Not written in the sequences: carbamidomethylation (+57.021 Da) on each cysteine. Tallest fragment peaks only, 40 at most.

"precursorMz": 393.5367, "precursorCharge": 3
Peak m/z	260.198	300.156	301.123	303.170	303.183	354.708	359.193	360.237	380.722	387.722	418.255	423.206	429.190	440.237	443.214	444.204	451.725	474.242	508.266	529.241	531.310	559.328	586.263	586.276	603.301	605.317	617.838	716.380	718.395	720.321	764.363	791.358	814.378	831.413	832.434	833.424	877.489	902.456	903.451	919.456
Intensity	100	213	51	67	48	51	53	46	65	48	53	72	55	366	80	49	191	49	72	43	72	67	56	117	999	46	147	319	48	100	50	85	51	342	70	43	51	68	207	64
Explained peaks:
303.183  y2 +QR
440.237  y3 +H
603.301  y4 +Y
716.380  y5 +I
831.413  y6 +D
902.456  y7 +A
451.725  y7^2
508.266  y8^2 +I
423.206  y3-NH3
586.276  y4-NH3
814.378  y6-NH3
443.214  y7-NH3^2
300.156  int(IAD)
429.190  int(YHQ)
529.241  int(DIYH)
Interpretation: YIADIYHQR [0.99]
Error: +0.2 ppm
Cleavages seen: 7 of 8
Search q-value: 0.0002
Taxon: Candidatus Lokiarchaeum

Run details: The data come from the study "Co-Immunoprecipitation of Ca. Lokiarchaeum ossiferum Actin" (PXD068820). The sample was prepared from Candidatus Lokiarchaeum ossiferum. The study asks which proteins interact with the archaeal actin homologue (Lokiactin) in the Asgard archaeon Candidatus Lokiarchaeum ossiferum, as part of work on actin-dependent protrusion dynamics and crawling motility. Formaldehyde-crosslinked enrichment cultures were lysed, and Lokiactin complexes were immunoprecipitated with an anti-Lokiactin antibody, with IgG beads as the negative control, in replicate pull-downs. The sample: material: formaldehyde-crosslinked cell lysate; treatment: IgG beads (control); extract: immunoprecipitation, on-bead digest. Digested with trypsin. The instrument was timsTOF HT.